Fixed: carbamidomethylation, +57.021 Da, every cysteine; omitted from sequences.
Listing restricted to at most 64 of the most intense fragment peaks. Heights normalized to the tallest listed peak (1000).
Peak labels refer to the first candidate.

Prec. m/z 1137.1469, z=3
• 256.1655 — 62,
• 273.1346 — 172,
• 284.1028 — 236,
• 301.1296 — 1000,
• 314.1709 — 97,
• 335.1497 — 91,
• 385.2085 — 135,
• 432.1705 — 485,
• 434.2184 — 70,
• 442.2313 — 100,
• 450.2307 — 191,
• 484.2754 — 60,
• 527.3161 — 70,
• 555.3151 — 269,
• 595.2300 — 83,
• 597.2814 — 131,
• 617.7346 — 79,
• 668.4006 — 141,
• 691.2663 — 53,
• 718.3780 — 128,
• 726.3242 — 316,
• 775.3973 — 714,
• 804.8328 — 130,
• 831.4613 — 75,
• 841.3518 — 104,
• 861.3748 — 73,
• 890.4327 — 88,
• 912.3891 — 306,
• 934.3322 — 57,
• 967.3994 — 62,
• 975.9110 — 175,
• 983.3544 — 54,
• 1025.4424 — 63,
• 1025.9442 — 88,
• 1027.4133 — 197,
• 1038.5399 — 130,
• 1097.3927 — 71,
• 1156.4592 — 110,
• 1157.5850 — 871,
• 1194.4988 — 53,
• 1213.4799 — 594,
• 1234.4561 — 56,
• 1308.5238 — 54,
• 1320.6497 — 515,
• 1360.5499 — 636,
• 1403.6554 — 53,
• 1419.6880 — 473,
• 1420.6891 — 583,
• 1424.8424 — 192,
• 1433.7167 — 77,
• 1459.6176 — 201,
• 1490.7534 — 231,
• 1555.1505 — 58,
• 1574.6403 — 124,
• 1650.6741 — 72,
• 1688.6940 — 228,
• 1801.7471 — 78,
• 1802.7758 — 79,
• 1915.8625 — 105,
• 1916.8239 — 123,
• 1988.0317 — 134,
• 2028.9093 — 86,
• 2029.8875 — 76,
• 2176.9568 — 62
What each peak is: a2 273.1346 | b2 301.1296 | y2 335.1497 | b3 432.1705 | y3 434.2184 | internal INDV 442.2313 | b4 595.2300 | y4 597.2814 | b10^2 617.7346 | b11^2 691.2663 | y5 726.3242 | b13^2 804.8328 | y6 841.3518 | b14^2 861.3748 | y7 912.3891 | b16-NH3^2 967.3994 | b16^2 975.9110 | b8 983.3544 | b17^2 1025.4424 | b17^2 iso1 1025.9442 | y8 1027.4133 | b9 1097.3927 | y9 1156.4592 | y10 1213.4799 | b10 1234.4561 | y11 1360.5499 | y12 1459.6176 | y26^2 1555.1505 | y13 1574.6403 | y14 1688.6940 | y17 2028.9093
Ranking:
1. YHMYSEGDNHFLNINDVFGEDADEYVCR | 99%
Mods: only the fixed ones | Precursor mass error: +3.0 ppm | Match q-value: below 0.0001 | From protein: Bent, isoform F (bt, D1YSG0) | Protein's organism: Drosophila melanogaster | Measured neutral mass: 3408.419 Da

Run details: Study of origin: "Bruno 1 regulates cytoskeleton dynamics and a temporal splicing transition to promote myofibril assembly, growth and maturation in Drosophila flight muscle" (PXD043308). Derived from Drosophila melanogaster. Sample details: material: flight muscle. The protease used was trypsin. Mass spectrometer: Q Exactive HF. Fragmentation method: HCD.